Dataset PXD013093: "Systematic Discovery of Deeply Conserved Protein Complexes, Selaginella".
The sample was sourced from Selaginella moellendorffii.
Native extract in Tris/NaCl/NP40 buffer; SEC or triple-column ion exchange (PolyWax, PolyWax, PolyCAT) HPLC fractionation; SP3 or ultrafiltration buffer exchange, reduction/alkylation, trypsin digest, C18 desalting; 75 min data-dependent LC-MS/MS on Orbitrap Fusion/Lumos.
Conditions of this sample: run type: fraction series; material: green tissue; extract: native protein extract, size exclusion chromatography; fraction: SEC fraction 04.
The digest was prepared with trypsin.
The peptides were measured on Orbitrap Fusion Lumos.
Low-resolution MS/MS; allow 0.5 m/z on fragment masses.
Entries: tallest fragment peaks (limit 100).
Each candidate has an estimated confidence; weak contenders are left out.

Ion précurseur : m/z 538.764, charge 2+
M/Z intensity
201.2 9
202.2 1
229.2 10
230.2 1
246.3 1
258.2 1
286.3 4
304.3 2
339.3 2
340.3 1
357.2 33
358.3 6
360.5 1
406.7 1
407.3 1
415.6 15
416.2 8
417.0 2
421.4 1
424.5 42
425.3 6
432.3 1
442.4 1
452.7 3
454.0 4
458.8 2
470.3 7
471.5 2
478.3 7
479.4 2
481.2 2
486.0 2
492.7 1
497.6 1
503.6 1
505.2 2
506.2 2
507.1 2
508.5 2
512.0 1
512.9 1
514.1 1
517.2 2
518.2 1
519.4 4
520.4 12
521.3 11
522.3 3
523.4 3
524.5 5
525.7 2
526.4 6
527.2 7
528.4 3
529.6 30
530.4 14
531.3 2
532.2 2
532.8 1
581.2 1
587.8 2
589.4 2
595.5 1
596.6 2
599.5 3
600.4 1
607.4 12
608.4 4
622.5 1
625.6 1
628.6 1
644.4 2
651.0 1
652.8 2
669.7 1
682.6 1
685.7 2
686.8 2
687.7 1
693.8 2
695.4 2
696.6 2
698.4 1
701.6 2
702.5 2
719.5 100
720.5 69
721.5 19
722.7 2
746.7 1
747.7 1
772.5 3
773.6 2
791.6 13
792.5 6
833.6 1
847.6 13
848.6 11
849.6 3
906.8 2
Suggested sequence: DGLALESTDR
P(correct): 98%
Mods: none | Elemental formula: C43H73N13O19 | Calculated mass: 1075.5146 Da | Matched intensity: 22% | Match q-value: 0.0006 | Order taken from the database: D1-L3, S7-R10
Labelled peaks: b3 = 286.3, y5^2 = 304.3, b4-H2O = 339.3, b4 = 357.2, b4 iso1 = 358.3, b5 = 470.3, b5 iso1 = 471.5, y4 = 478.3, y4 iso1 = 479.4, parent-H2O^2 = 529.6, b6 = 599.5, b6 iso1 = 600.4, y5 = 607.4, y5 iso1 = 608.4, y7 = 791.6, y7 iso1 = 792.5